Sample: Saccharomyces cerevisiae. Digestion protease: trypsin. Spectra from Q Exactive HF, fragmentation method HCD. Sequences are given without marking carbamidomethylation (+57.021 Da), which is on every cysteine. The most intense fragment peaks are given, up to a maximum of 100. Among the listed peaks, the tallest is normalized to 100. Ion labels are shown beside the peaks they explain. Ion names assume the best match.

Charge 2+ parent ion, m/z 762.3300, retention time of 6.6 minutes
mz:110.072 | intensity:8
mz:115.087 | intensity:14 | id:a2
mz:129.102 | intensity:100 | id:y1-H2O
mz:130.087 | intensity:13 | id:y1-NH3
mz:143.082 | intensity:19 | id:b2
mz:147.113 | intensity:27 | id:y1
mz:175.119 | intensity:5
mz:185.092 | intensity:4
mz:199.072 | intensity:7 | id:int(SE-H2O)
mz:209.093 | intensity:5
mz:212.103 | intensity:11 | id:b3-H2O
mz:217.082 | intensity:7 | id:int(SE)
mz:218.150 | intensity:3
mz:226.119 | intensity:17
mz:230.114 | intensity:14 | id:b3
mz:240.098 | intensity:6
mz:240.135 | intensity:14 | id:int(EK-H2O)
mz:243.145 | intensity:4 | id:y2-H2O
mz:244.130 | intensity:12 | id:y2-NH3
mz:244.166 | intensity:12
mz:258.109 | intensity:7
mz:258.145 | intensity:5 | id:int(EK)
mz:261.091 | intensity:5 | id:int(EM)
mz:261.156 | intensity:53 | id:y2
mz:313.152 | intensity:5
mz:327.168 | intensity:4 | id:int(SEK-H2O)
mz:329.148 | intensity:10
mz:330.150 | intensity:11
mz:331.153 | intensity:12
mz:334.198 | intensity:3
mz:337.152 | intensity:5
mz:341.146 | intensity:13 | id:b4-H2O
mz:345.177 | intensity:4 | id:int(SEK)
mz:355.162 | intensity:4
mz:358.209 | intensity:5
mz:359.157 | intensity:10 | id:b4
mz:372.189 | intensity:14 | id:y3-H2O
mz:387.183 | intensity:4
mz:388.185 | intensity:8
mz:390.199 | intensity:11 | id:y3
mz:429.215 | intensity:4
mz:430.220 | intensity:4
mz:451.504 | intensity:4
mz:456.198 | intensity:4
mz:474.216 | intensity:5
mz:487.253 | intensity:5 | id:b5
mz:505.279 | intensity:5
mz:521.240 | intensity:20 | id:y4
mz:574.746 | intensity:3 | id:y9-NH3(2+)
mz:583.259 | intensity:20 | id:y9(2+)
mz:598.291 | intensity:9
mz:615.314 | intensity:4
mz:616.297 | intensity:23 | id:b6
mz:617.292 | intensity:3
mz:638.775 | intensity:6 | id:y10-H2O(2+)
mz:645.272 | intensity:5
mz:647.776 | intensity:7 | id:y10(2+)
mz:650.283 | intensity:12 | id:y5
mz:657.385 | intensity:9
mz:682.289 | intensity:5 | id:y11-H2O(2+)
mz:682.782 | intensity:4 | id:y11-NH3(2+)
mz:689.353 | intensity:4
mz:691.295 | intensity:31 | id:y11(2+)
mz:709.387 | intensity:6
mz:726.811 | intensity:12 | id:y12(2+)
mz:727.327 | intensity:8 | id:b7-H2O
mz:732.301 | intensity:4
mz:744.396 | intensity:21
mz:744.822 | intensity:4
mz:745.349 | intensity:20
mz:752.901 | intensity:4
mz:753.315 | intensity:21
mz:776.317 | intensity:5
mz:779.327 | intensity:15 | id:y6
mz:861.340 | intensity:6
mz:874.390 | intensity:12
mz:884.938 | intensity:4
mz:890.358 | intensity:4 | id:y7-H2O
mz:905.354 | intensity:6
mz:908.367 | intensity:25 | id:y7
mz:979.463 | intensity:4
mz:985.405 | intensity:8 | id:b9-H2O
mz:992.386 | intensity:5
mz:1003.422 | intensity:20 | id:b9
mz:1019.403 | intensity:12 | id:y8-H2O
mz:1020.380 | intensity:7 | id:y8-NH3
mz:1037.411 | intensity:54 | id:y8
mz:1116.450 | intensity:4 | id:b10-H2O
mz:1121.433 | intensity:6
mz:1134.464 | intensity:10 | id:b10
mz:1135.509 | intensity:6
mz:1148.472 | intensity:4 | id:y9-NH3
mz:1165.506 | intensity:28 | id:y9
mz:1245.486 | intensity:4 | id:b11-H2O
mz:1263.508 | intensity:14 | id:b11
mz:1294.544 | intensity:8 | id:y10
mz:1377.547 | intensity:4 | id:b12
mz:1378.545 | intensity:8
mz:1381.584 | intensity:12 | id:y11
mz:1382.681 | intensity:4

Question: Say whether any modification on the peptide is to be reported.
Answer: No, none.

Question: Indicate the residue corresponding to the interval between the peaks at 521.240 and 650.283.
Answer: Observed 129.043, residue mass 129.043, matched to glutamate (E).

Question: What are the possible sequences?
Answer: AASEKEEEEMENK (0.99)

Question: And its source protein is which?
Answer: Actin-binding protein (ABP1, P15891), residues 363 to 375.